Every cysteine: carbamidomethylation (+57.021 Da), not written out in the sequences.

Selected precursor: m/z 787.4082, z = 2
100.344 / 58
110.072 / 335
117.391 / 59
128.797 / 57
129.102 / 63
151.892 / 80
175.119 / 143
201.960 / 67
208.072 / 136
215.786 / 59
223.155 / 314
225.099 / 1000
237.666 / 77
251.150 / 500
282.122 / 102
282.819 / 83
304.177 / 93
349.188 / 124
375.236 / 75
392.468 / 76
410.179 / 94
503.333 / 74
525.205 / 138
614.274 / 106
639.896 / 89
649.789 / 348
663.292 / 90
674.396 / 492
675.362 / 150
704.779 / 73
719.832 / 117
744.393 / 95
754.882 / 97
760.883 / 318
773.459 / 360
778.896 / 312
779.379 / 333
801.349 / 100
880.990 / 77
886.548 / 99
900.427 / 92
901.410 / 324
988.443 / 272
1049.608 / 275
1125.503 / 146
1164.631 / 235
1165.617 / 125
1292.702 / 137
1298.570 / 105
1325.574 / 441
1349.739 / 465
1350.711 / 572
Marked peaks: 175.12 = y(1) +R; 375.24 = y(3) +LS; 503.33 = y(4) +K; 674.40 = y(6) +GN; 773.46 = y(7) +V; 886.55 = y(8) +L; 1049.61 = y(9) +Y; 1164.63 = y(10) +D; 1292.70 = y(11) +Q; 1349.74 = y(12) +G; 675.36 = y(12) 2+; 225.10 = b(2) +SH; 282.12 = b(3) +G; 410.18 = b(4) +Q; 525.21 = b(5) +D; 801.35 = b(7) +YL; 900.43 = b(8) +V; 778.90 = precursor-NH3 2+; 110.07 = Imm-H
Best match: SHGQDYLVGNKLSR (0.99)
Mods: none
Formula: C67H108N22O22
Monoisotopic mass: 1572.8009 Da
Mass error: +0.6 ppm
Matched intensity: 46%
Backbone bonds with an ion: 10 of 13

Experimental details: Organism of origin: Homo sapiens. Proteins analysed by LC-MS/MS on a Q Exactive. The sample: method: Q Exactive, LC-MS/MS. Proteolysis: trypsin. Spectra were acquired by HCD fragmentation.